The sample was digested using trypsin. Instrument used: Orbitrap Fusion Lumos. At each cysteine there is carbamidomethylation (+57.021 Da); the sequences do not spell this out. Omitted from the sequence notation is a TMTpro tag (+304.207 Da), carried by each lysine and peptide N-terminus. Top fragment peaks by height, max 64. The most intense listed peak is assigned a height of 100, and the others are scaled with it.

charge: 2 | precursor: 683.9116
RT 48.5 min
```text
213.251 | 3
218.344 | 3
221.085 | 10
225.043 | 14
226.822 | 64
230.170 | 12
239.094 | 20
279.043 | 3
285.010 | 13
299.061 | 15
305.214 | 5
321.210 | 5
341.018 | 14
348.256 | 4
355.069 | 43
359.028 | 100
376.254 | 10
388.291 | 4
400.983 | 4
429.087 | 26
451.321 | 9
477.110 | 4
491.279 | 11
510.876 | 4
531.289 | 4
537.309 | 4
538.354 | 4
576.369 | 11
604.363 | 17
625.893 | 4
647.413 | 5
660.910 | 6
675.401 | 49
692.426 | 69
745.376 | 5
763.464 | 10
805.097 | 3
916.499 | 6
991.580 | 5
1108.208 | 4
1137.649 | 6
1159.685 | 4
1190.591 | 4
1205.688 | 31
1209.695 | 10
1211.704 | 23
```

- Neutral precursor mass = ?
  Subtract 1.00728 from the m/z and multiply the result by 2: 1365.809 Da.

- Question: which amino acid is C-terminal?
  Lysine (K).

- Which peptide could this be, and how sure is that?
  1. AS[Formyl]LAPGSK | high

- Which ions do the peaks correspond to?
  whole tag = 305.21, a1 = 348.26, b1 = 376.25, y1 = 451.32, b2 = 491.28, y2 = 538.35, a3 = 576.37, b3 = 604.36, b4 = 675.40, y4 = 692.43, y5 = 763.46, b7 = 916.50, y7 = 991.58

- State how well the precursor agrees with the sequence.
  A theoretical m/z of 683.9129 puts the error at -1.9 ppm.

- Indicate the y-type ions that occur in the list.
  y1, y2, y4, y5 and y7.